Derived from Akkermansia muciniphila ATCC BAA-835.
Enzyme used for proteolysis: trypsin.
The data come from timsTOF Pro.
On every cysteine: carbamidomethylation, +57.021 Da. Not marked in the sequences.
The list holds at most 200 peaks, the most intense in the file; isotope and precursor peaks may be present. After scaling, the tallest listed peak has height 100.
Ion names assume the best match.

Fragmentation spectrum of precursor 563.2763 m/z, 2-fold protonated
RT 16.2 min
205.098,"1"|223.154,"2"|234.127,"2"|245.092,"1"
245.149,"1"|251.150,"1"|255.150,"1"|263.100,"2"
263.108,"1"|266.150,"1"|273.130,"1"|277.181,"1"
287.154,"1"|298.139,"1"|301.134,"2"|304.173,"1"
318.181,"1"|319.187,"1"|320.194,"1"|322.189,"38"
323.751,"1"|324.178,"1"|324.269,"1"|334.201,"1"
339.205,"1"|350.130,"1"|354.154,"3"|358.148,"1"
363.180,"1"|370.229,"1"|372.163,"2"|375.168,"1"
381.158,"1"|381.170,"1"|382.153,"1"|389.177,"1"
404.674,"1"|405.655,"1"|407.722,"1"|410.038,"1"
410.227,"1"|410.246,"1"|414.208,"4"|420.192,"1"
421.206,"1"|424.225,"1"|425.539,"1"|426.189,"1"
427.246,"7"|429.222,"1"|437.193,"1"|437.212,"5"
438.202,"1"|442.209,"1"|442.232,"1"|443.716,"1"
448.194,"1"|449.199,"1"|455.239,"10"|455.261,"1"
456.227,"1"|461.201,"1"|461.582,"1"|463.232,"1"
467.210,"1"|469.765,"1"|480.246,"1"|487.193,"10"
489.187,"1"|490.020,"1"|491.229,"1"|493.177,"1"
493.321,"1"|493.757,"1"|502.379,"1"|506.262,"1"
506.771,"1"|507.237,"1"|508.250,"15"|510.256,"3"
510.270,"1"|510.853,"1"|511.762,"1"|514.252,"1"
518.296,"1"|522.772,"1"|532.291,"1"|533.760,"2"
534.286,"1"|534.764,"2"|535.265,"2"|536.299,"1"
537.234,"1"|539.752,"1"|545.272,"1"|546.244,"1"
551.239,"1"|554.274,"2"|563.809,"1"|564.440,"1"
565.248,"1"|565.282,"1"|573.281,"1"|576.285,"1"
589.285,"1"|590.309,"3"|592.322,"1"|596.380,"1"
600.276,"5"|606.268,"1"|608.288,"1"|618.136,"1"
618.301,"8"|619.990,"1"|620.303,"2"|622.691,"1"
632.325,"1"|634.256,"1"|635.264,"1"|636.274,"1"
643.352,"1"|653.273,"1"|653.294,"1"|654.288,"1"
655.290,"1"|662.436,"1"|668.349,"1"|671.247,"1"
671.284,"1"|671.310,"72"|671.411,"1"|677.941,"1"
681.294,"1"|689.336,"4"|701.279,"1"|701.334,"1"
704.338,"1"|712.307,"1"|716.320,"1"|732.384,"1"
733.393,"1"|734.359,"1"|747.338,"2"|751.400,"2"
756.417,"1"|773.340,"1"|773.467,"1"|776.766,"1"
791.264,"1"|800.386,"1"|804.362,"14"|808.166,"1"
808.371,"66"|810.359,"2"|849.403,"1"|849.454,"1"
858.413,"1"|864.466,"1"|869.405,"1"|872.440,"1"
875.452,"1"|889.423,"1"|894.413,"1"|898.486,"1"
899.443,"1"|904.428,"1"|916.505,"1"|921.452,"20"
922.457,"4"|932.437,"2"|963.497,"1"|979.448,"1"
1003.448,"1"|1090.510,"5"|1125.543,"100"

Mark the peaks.
1125.54 parent, 671.31 y5, 808.37 y6, 322.19 y2, 921.45 y7, 508.25 y4, 804.36 b7, 455.24 b4, 487.19 int(HYAD), 618.30 b5, 427.25 a4, 437.21 y3, 922.46 y7 isotope, 689.34 b6, 590.31 a5, 535.27 y8++ isotope, 223.15 int(LH-CO), 554.27 parent-H2O++, 534.76 y8++, 263.10 int(DF), 372.16 int(HYA), 654.29 y5-NH3, 251.15 int(LH), 205.10 b2, 655.29 y5-NH3 isotope, 420.19 y3-NH3, 350.13 int(YAD), 491.23 y4-NH3, 304.17 y2-H2O, 467.21 b8-H2O++, 904.43 y7-NH3, 653.29 y5-H2O, 318.18 b3

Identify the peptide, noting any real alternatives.
GFLHYADFR
Probability: 99%

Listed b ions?
b2, b3, b4, b5, b6 and b7.